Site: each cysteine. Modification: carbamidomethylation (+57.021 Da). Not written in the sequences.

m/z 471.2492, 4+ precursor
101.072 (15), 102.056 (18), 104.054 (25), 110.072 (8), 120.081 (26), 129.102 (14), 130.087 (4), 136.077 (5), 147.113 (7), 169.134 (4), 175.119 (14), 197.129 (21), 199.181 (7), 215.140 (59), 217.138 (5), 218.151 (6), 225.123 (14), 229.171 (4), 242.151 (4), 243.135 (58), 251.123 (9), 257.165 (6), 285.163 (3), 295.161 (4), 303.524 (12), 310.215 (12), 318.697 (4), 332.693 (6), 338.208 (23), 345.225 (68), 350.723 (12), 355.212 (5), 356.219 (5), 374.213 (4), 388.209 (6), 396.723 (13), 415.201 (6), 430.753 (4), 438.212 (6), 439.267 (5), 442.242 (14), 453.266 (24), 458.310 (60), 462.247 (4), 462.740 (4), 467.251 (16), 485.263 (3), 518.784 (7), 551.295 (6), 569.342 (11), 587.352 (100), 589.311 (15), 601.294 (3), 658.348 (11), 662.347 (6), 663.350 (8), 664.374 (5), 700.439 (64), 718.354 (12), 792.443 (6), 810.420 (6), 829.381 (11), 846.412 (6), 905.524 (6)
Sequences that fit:
- GKDHLLQLMQEFSHAK | 99%
Elemental formula: C83H132N24O24S | Monoisotopic mass: 1880.9567 Da | Precursor mass error: +5.8 ppm | Matched intensity: 30% | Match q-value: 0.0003 | Measured neutral mass: 1880.968 Da | Stretches of unproven order: G1-H4
Assignments: [(120.081, "F immonium"), (104.054, "M immonium"), (453.266, "b8(2+)"), (102.056, "E immonium"), (589.311, "y5"), (101.072, "Q immonium"), (442.242, "y4"), (129.102, "y1-H2O"), (396.723, "b7(2+)"), (718.354, "y6"), (829.381, "y7-NH3"), (110.072, "H immonium"), (147.113, "y1"), (518.784, "b9(2+)"), (792.443, "b7"), (332.693, "b6(2+)"), (551.295, "b5"), (415.201, "y7-NH3(2+)"), (846.412, "y7"), (388.209, "b7-NH3(2+)"), (438.212, "b4"), (218.151, "y2"), (905.524, "b8"), (664.374, "b6"), (355.212, "y3"), (130.087, "y1-NH3"), (295.161, "y5(2+)"), (601.294, "y10-NH3(2+)")]

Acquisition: The sample was sourced from Cohnella sp. Recorded for this sample: strain: 56 VKM B-36720; genome: JAZDQE000000000; material: culture supernatant (secretome); extract: in-gel tryptic digest. Proteolysis was carried out with trypsin. Data were collected with HCD fragmentation on Q Exactive HF.